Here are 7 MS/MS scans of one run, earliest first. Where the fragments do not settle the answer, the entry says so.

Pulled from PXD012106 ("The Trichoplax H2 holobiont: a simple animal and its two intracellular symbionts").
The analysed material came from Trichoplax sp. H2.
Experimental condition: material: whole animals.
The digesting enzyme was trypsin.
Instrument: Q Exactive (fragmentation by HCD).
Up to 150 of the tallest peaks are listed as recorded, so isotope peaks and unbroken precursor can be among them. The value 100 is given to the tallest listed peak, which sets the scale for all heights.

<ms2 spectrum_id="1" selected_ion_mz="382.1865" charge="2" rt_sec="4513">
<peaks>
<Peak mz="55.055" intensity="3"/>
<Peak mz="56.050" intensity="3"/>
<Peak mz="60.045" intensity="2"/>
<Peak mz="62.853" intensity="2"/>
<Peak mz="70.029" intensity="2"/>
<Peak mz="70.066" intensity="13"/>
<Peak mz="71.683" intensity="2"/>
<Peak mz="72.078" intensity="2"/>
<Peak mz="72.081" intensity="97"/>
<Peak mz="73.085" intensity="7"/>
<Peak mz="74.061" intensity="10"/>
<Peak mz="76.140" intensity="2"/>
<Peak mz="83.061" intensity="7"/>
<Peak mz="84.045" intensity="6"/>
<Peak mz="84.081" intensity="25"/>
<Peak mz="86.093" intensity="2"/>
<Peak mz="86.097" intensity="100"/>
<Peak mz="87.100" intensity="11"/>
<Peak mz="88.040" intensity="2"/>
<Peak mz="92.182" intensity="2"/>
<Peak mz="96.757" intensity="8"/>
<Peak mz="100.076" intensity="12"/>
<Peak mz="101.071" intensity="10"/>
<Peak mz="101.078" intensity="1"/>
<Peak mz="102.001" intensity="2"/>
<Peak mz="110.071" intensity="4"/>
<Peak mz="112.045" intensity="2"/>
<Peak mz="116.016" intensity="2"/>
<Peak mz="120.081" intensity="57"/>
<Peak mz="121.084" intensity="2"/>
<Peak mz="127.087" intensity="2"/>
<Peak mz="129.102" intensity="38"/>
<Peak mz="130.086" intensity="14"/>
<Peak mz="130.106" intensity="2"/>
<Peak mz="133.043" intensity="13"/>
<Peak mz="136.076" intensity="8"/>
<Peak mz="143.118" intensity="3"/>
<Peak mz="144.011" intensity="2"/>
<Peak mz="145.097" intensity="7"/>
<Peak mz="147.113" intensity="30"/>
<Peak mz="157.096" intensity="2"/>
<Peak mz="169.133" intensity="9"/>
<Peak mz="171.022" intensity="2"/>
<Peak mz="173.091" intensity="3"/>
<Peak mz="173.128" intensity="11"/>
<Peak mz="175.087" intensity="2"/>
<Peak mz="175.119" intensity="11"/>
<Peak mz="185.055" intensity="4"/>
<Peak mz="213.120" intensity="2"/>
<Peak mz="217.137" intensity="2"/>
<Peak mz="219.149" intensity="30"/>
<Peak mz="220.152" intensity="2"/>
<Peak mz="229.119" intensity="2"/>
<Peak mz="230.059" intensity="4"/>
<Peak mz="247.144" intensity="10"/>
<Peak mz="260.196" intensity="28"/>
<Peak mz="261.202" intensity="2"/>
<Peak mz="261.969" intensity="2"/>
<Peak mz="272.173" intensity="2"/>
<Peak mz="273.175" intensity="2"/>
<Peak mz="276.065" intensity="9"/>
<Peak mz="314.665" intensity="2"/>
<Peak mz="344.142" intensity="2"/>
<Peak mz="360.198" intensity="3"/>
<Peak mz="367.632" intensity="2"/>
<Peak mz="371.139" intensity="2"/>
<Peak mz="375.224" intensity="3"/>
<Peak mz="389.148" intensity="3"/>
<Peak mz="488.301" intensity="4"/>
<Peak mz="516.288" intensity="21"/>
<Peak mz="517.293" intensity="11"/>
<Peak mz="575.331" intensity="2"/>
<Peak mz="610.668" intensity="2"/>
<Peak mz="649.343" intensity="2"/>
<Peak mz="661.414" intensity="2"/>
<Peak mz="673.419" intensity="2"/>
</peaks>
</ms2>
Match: no peptide assigned

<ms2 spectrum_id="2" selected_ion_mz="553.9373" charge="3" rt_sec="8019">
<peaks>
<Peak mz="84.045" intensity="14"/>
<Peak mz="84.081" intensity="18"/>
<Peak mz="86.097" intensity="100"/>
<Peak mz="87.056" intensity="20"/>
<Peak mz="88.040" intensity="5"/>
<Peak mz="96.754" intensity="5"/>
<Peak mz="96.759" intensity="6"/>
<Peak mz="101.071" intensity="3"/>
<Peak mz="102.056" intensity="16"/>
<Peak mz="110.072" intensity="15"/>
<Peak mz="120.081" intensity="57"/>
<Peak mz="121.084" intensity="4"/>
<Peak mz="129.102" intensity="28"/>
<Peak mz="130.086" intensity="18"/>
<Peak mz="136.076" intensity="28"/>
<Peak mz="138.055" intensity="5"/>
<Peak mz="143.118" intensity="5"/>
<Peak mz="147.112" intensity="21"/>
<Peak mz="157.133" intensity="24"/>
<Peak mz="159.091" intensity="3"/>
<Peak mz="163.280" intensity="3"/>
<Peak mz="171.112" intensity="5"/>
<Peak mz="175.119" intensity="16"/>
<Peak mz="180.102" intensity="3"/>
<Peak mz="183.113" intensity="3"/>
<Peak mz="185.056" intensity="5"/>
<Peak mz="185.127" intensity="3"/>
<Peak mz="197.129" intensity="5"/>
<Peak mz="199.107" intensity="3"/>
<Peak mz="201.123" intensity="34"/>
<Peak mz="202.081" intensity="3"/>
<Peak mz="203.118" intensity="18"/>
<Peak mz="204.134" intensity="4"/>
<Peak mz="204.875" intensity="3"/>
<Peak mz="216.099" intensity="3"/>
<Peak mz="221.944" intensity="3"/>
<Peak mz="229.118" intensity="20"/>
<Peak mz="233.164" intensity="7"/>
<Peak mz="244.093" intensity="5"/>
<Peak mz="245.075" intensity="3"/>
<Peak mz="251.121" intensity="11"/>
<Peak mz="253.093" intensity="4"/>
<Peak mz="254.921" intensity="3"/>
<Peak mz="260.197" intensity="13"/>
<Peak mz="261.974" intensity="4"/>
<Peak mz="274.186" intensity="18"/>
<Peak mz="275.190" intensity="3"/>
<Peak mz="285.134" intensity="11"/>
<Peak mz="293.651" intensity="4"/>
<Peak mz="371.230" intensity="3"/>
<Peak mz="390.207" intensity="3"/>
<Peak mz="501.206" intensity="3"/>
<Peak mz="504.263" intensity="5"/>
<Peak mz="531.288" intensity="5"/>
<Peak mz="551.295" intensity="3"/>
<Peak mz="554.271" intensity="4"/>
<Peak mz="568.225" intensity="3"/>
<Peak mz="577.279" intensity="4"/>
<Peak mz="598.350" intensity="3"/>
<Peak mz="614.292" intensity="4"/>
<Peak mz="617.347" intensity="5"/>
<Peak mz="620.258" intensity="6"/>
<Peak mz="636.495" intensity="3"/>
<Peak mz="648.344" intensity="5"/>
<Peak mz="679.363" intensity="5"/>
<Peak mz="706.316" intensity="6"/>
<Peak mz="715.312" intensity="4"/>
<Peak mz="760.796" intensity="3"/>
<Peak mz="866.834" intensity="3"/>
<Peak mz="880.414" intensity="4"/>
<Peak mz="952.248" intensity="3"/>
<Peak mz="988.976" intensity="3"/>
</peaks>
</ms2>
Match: FHDTLNSNNLDEIK
Match confidence: very likely, 95%
Theoretical neutral mass: 1658.7900 Da
Fragment annotation: imm(E-H2O) 84.05, imm(K-NH3) 84.08, imm(L/I) 86.10, imm(N) 87.06, imm(D) 88.04, imm(E) 102.06, imm(H) 110.07, imm(F) 120.08, imm(F) M+1 121.08, y1-H2O 129.10, y1-NH3 130.09, y1 147.11, y2 260.20, b2 285.13, y3-H2O 371.23, b4 501.21, y4 504.26, b5 614.29, y5 617.35

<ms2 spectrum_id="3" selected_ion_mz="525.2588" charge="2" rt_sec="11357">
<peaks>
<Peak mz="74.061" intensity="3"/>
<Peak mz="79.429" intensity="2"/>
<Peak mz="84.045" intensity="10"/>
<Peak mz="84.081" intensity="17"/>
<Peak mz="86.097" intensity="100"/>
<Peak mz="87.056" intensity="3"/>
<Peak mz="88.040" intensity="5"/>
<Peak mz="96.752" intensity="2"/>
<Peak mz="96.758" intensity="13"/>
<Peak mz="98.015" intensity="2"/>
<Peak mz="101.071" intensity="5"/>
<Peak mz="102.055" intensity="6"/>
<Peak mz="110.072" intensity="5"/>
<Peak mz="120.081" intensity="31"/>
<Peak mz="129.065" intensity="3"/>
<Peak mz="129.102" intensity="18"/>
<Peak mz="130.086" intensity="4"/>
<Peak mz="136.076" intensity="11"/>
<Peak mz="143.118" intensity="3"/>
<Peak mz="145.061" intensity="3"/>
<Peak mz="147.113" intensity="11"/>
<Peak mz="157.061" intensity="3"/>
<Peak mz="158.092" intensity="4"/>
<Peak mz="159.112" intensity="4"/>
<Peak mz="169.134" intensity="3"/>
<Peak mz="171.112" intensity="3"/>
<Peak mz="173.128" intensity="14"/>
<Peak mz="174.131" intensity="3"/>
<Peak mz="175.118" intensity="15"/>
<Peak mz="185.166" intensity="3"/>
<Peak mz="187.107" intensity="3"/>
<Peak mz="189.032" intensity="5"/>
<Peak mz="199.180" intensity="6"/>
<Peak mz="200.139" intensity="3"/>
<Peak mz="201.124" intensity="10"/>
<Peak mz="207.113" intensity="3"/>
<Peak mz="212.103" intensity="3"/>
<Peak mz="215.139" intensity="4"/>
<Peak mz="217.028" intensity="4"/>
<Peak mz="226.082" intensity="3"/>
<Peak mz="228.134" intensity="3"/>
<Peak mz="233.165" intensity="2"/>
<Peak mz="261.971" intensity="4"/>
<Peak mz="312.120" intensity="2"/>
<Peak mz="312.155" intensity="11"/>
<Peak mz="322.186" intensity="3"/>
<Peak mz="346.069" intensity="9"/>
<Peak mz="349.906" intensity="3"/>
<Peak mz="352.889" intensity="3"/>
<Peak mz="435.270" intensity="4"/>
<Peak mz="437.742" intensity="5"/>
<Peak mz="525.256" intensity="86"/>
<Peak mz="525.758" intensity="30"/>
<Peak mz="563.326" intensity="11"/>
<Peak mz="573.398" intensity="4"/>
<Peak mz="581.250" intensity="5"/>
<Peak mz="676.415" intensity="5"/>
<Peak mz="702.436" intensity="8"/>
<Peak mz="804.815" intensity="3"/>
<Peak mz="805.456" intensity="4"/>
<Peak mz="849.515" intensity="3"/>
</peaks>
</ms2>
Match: no peptide assigned

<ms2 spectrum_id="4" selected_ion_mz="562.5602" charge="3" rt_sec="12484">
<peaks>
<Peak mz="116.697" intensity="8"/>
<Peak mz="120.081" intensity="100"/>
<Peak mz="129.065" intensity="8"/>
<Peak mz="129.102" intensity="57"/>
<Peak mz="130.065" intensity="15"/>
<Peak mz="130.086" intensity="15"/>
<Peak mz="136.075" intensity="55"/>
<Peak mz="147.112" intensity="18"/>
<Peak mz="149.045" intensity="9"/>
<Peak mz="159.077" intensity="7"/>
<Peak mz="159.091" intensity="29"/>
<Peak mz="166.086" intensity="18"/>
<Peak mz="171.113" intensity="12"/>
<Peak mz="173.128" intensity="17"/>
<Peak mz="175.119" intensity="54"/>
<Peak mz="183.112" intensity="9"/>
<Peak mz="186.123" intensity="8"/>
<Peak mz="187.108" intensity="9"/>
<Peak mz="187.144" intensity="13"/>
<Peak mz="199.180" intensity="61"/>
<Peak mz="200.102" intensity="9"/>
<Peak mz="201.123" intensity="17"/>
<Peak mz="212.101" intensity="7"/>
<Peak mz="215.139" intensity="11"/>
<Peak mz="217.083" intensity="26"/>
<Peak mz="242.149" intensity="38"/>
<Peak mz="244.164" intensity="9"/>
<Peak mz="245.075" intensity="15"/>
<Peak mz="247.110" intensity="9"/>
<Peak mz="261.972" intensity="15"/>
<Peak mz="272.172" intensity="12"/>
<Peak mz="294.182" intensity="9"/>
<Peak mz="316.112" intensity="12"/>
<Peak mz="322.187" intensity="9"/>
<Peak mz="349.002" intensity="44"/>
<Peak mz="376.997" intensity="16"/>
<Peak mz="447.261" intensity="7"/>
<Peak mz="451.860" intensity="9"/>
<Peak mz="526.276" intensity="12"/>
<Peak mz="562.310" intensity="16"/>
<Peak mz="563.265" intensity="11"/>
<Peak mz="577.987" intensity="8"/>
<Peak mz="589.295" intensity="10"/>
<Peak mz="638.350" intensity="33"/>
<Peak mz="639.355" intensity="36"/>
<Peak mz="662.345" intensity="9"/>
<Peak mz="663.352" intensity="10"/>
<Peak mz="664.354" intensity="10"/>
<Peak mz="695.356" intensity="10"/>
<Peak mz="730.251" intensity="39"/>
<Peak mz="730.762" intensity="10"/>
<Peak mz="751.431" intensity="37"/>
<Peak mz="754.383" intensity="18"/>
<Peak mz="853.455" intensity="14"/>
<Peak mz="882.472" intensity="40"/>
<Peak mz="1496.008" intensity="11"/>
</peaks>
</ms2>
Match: unknown

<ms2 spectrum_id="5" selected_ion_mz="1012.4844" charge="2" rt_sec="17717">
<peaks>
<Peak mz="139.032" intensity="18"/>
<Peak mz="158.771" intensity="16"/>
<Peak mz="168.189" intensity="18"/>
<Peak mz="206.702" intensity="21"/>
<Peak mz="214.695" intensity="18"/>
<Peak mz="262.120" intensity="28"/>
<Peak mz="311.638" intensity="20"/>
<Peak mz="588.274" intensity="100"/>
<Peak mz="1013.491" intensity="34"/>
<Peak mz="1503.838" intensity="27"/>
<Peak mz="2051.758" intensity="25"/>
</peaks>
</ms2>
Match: FNIDSALYDANIVPSDNR
Match confidence: toss-up, 60%
Fragment annotation: b2 262.12, y5 588.27

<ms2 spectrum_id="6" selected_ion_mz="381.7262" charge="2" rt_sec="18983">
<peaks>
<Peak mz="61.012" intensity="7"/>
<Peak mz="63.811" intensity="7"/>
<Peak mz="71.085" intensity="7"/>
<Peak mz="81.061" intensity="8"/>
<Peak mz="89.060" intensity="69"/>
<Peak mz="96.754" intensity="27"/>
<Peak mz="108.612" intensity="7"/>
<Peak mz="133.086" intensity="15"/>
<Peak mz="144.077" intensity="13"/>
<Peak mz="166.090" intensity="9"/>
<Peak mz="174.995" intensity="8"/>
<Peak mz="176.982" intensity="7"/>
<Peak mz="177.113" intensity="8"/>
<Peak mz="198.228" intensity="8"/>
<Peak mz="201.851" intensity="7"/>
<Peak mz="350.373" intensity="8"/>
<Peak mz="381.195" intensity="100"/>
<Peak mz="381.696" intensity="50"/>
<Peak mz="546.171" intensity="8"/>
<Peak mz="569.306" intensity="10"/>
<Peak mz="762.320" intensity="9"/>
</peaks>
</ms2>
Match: not identified

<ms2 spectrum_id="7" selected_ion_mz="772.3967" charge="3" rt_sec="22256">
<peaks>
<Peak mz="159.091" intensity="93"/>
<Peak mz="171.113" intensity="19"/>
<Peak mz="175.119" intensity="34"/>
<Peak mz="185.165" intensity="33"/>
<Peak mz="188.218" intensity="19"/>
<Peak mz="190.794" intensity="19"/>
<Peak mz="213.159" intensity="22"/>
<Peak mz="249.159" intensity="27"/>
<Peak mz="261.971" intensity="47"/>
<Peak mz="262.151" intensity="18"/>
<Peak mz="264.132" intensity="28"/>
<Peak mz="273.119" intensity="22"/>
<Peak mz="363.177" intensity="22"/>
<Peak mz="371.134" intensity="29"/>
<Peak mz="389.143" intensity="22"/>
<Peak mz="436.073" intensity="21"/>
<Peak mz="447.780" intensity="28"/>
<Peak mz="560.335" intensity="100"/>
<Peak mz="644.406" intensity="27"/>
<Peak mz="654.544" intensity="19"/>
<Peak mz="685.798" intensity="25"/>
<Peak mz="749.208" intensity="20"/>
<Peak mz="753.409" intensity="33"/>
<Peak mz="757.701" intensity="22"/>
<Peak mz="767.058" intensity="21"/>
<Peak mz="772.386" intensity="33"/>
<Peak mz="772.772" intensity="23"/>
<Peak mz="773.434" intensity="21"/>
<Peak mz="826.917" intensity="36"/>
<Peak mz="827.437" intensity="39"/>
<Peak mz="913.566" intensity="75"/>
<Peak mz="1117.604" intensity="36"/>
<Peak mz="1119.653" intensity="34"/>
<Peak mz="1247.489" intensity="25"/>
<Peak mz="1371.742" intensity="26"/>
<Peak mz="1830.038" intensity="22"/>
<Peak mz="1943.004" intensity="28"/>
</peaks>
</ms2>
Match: QYSGQVFAEADPQHILTAALR
Match confidence: very likely, 90%
Theoretical neutral mass: 2314.1706 Da
Fragment annotation: y1 175.12, a2 264.13, int SGQ 273.12, int PQH 363.18, y8²⁺ 447.78, y10²⁺ 560.34, y6 644.41, y14²⁺ 753.41, y10 1119.65